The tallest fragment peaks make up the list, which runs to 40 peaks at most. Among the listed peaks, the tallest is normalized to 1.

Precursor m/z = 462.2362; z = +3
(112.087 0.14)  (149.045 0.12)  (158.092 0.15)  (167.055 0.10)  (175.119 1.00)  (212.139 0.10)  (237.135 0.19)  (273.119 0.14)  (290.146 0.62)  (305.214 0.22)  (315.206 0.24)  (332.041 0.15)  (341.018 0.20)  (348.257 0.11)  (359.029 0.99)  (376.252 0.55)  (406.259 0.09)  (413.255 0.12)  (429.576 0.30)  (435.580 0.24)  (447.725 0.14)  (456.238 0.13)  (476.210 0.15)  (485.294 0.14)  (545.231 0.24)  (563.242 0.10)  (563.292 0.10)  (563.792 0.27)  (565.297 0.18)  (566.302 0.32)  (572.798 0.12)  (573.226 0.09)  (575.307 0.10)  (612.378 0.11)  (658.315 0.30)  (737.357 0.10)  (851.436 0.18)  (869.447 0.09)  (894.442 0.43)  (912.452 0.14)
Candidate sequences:
#1 (+304.21)-APRIS(+79.97)GEDR	99%
Mods: a TMTpro tag on the N-terminus and phosphorylation on S5
Formula: C48[13C]7H95N16[15N]2O21P
Calculated monoisotopic mass: 1383.6832 Da
Precursor mass error: +2.6 ppm
Intensity explained: 47%
Backbone bonds with an ion: 5 of 8
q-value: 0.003
Protein match: GA-binding protein alpha chain (GABPA, Q06546)
Protein positions: 299-307
Precursor neutral mass: 1383.687 Da
Explained peaks: 112.09 (imm(R-NH3)); 158.09 (y1-NH3); 175.12 (y1); 273.12 (y2-NH3); 290.15 (y2); 305.21 (intact tag); 315.21 (b3++); 348.26 (a1); 376.25 (b1); 406.26 (b5-H3PO4++); 429.58 (parent-H3PO4+++); 476.21 (y4); 545.23 (y5-H3PO4); 612.38 (b3-NH3); 658.32 (y6-H3PO4)

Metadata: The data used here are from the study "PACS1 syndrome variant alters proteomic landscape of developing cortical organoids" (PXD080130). Organism of origin: Homo sapiens. Sample details: material: cortical organoids. The sample was digested using trypsin. The instrument in this experiment was Orbitrap Fusion Lumos; ions were fragmented by HCD.